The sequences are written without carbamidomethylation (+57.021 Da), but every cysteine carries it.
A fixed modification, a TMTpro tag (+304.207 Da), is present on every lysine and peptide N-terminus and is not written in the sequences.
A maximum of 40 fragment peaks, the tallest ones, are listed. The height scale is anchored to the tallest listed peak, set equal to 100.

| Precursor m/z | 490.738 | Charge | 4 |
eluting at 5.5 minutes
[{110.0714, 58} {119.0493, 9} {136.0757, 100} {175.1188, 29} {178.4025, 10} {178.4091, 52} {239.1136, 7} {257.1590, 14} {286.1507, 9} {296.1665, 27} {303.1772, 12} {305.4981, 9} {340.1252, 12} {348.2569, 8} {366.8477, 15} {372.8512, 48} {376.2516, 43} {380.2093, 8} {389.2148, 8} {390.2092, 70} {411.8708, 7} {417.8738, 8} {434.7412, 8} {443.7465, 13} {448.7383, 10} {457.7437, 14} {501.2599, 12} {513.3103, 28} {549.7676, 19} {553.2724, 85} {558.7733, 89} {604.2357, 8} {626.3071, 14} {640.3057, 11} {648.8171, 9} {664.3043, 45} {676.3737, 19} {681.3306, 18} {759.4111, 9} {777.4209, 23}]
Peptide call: AHYTHSDYQYSQR - very strong, 99%
Intensity explained: 82%
Protein match: Plakophilin-2 (PKP2, Q99959)
Residues: 159-171
Protein's organism: Homo sapiens
Residues whose order the peaks leave open: none
Explained peaks: 110.0714: immonium H; 136.0757: immonium Y; 175.1188: y1; 239.1136: TH internal; 257.1590: b2^2; 286.1507: y2-NH3; 303.1772: y2; 305.4981: b5^3; 340.1252: HSD internal; 348.2569: a1; 372.8512: b7^3; 376.2516: b1; 380.2093: b4-H2O^2; 389.2148: b4^2; 390.2092: y3; 448.7383: b5-H2O^2; 457.7437: b5^2; 501.2599: b6^2; 513.3103: b2; 549.7676: b7-H2O^2; 553.2724: y4; 558.7733: b7^2; 640.3057: b8^2; 664.3043: y5-NH3; 676.3737: b3; 681.3306: y5; 759.4111: b4-H2O; 777.4209: b4

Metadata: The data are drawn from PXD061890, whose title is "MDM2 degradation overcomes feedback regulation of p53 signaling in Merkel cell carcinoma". Sample: Homo sapiens. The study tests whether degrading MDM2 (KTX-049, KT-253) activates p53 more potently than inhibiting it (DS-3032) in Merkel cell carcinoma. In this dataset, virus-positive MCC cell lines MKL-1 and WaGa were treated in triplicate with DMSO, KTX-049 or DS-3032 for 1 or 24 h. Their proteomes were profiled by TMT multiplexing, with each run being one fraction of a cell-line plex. Proteins were cut into peptides with trypsin. The fragmentation method was HCD, and the measurements were made on Orbitrap Fusion Lumos.